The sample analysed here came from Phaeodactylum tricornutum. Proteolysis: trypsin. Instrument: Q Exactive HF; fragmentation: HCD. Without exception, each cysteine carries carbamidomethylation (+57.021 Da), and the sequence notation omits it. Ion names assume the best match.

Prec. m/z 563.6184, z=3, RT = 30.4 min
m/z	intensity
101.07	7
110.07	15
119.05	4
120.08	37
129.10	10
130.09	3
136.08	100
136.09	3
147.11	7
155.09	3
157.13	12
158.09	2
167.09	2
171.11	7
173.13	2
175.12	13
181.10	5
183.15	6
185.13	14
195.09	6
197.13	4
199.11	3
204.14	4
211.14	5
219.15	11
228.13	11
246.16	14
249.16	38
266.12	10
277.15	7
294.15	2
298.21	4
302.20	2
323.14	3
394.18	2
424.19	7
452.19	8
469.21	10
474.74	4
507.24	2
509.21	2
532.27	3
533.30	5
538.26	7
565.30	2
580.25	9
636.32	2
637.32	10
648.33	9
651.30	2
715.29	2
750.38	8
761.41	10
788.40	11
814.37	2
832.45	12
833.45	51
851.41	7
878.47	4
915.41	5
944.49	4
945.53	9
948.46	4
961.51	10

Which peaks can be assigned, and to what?
immonium Y 136.08; y7 833.45; a2 249.16; immonium H 110.07; internal LA 185.13; y2 246.16; y1 175.12; internal LA-CO 157.13; internal HQ 266.12; y8 961.51; y5 637.32; immonium Q 101.07; b2 277.15; y4 538.26; internal GH 195.09; internal PV 197.13; y8-NH3 944.49; internal GHQ 323.14; y1-NH3 158.09; internal AGHQ 394.18; internal GH-CO 167.09

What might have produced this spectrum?
YLADAGHQPVVYEAR (confidence 99%)

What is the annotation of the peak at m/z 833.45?
Ion: y7. m/z: 833.45. Corresponds to the last 7 residues (PVVYEAR), charge 1+.